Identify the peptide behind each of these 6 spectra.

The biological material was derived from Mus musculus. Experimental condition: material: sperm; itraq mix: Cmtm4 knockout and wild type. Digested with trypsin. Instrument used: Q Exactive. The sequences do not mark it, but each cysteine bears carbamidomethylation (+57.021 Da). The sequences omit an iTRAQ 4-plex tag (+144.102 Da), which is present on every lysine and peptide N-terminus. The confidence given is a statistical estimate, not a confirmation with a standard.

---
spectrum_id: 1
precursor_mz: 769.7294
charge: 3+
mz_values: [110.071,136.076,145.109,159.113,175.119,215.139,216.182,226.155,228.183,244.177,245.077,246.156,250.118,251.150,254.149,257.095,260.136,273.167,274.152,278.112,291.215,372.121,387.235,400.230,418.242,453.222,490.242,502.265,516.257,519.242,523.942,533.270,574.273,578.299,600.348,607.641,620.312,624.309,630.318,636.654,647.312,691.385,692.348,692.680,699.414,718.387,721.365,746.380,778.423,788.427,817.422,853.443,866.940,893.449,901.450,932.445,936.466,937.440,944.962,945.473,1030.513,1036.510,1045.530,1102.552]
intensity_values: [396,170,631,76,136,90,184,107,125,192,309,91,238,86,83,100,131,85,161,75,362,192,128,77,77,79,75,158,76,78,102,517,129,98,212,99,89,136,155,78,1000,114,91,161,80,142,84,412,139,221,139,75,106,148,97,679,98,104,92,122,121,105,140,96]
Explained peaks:
y2 +VP: 215.139
y16 2+: 945.473
b1 +V: 244.177
b3 +SS: 418.242
b4 +D: 533.270
b5 +N: 647.312
b6 +V: 746.380
b7 +A: 817.422
b8 +D: 932.445
b9 +L: 1045.530
b13 2+: 866.940
y16-H2O 2+: 936.466
b3-H2O: 400.230
b14-H2O 2+: 901.450
b15-H2O 2+: 944.962
a1: 216.182
a6: 718.387
int. LH: 251.150
imm. H: 110.071
imm. Y: 136.076
cleaved tag: 145.109
Match: VSSDNVADLHDKYSSVSVP [almost certain]
Modifications: only the fixed ones
Share of listed intensity explained: 50%
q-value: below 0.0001
Source protein: Proteasome subunit beta type-5 (Psmb5, O55234)
Position in protein: 246-264
Organism: Mus musculus
Residues whose order the peaks leave open: H10-Y13, S14-S17, V18-P19

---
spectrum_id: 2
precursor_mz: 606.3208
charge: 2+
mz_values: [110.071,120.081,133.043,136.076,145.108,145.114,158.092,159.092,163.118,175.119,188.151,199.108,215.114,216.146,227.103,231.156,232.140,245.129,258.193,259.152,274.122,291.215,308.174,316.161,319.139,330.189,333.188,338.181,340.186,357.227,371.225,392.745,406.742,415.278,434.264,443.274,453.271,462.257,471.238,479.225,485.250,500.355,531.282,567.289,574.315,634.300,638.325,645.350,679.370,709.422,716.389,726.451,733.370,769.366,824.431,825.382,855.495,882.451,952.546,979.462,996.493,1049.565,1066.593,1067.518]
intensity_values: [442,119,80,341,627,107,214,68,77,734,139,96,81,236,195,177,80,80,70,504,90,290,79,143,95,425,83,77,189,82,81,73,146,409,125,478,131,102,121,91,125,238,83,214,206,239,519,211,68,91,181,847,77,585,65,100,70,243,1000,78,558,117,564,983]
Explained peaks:
y1 +R: 175.119
y2 +G: 232.140
y3 +T: 333.188
y5 +AY: 567.289
y6 +A: 638.325
y7 +M: 769.366
y8 +L: 882.451
y9 +N: 996.493
b1 +A: 216.146
b2 +N: 330.189
b3 +L: 443.274
b4 +M: 574.315
b5 +A: 645.350
b6 +A: 716.389
y1-NH3: 158.092
y2-NH3: 215.114
y3-NH3: 316.161
y4-NH3: 479.225
y9-NH3: 979.462
a1: 188.151
a3: 415.278
int. MAA: 274.122
imm. Y: 136.076
cleaved tag: 145.108
Match: ANLMAAYTGR [almost certain]
Modifications: only the fixed ones
Share of listed intensity explained: 46%
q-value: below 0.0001
Source protein: Dynein axonemal heavy chain 1 (Dnah1, E9Q8T7)
Position in protein: 2681-2690
Organism: Mus musculus
Residues whose order the peaks leave open: none

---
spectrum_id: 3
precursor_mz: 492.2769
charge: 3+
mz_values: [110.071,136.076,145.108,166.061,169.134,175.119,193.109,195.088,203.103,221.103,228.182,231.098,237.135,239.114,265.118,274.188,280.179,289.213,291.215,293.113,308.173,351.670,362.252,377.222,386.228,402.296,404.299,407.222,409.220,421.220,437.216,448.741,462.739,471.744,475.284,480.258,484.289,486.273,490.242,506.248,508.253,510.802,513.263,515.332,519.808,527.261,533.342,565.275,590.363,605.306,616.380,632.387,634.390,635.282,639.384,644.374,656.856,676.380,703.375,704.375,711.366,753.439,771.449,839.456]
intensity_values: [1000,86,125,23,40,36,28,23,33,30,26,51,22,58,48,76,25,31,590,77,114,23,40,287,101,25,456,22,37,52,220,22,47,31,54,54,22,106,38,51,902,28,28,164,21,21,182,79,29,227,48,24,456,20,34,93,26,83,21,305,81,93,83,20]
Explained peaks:
y1 +K: 291.215
y2 +I: 404.299
y3 +E: 533.342
y4 +T: 634.390
y5 +H: 771.449
y5 2+: 386.228
y7 2+ +PV: 484.289
y8 2+ +A: 519.808
b1 +Y: 308.173
b2 +E: 437.216
b3 +A: 508.253
b4 +P: 605.306
b5 +V: 704.375
b6 2+ +H: 421.220
b7 2+ +T: 471.744
y1-NH3: 274.188
y3-H2O: 515.332
y4-H2O: 616.380
y5-H2O: 753.439
y5-H2O 2+: 377.222
y7-H2O 2+: 475.284
y8-H2O 2+: 510.802
b3-H2O: 490.242
b7-H2O 2+: 462.739
b8-H2O 2+: 527.261
a1: 280.179
a2: 409.220
a3: 480.258
a5: 676.380
p-H2O 3+: 486.273
int. TE-CO: 203.103
int. HT-H2O: 221.103
int. TE: 231.098
int. VH: 237.135
int. HT: 239.114
imm. H: 110.071
imm. Y: 136.076
cleaved tag: 145.108
Match: YEAPVHTEIK [almost certain]
Modifications: only the fixed ones
Share of listed intensity explained: 87%
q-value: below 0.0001
Source protein: WAP four-disulfide core domain 10 (Wfdc10, Q09TK5)
Position in protein: 85-94
Organism: Mus musculus
Residues whose order the peaks leave open: none

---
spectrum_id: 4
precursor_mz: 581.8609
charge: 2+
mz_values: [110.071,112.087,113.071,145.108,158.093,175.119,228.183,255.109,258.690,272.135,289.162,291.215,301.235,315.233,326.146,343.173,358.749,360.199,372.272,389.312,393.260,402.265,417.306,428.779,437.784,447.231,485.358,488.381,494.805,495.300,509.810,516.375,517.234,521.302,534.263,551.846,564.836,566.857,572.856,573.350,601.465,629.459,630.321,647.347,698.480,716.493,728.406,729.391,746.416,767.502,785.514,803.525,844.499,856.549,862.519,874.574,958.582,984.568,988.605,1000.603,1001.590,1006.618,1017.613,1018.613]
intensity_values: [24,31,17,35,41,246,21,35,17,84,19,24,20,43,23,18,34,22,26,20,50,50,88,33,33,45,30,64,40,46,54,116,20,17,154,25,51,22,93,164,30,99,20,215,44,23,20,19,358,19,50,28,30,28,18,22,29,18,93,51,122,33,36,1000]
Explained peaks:
y1 +R: 175.119
y2 +N: 289.162
y3 +A: 360.199
y4 +S: 447.231
y5 +S: 534.263
y6 +I: 647.347
y7 +V: 746.416
b1 +K: 417.306
b2 +V: 516.375
b3 +I: 629.459
b4 +S: 716.493
b4 2+: 358.749
b5 +S: 803.525
b5 2+: 402.265
b6 2+ +A: 437.784
b7 +N: 988.605
b7 2+: 494.805
y1-NH3: 158.093
y2-NH3: 272.135
y3-NH3: 343.173
y5-NH3: 517.234
y6-NH3: 630.321
y7-H2O: 728.406
y7-NH3: 729.391
b4-H2O: 698.480
b5-H2O: 785.514
b5-H2O 2+: 393.260
b6-H2O: 856.549
b6-H2O 2+: 428.779
a1: 389.312
a2: 488.381
a3: 601.465
p-H2O 2+: 572.856
p-NH3 2+: 573.350
imm. R-NH3: 112.087
cleaved tag: 145.108
Match: KVISSANR [almost certain]
Modifications: only the fixed ones
Share of listed intensity explained: 57%
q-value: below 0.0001
Residues whose order the peaks leave open: none

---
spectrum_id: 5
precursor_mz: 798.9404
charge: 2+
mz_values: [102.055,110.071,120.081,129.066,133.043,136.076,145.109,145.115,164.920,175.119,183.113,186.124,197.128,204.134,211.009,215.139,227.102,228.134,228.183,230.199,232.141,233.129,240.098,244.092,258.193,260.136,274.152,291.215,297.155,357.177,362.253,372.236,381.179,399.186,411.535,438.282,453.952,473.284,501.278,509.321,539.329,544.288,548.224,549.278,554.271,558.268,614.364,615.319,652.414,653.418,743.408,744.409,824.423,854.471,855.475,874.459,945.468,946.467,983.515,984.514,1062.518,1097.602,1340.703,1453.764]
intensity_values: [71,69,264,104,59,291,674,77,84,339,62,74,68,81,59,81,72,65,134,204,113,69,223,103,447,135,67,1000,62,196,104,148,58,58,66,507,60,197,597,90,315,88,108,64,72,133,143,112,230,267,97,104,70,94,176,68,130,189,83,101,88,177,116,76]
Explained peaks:
y1 +K: 291.215
y2 +F: 438.282
y3 +T: 539.329
y4 +L: 652.414
y6 +SD: 854.471
y7 +E: 983.515
b1 +L: 258.193
b2 +N: 372.236
b3 +E: 501.278
b4 +L: 614.364
b5 +E: 743.408
b7 +SD: 945.468
a1: 230.199
a3: 473.284
int. LT-H2O: 197.128
int. LT: 215.139
int. NE: 244.092
int. NEL: 357.177
imm. E: 102.055
imm. F: 120.081
cleaved tag: 145.109
y7 iso1: 984.514
Match: LNELESDLTFK [almost certain]
Modifications: only the fixed ones
Share of listed intensity explained: 56%
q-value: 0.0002
Source protein: Pyridoxal-dependent decarboxylase domain-containing protein 1 (Pdxdc1, Q99K01)
Position in protein: 552-562
Organism: Mus musculus
Residues whose order the peaks leave open: S6-D7

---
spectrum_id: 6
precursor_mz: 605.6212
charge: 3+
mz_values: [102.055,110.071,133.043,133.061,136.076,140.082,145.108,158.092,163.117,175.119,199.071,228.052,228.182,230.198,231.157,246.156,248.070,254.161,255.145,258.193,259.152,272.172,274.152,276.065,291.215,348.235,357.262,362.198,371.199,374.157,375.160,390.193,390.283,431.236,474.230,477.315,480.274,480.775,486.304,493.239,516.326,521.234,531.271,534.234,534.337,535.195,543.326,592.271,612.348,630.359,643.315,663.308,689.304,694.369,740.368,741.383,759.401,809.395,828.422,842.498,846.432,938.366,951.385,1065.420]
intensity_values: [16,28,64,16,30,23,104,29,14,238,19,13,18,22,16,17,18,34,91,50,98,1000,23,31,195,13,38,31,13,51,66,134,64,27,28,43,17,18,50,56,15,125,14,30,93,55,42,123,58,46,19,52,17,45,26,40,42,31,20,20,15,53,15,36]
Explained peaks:
y1 +K: 291.215
y2 +V: 390.283
y3 +S: 477.315
y4 +G: 534.337
y5 +C: 694.369
y6 +D: 809.395
b1 +I: 258.193
b2 +V: 357.262
b3 +E: 486.304
b4 +G: 543.326
b5 +S: 630.359
b6 +E: 759.401
b7 +S: 846.432
y4-H2O: 516.326
b5-H2O: 612.348
b6-H2O: 741.383
b7-H2O: 828.422
a1: 230.198
imm. E: 102.055
imm. C(cam): 133.043
cleaved tag: 145.108
Match: IVEGSESCDCGSVK [almost certain]
Modifications: only the fixed ones
Share of listed intensity explained: 28%
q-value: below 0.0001
Source protein: Predicted gene 4787 (Gm4787, B2RUD9)
Position in protein: 423-436
Organism: Mus musculus
Residues whose order the peaks leave open: none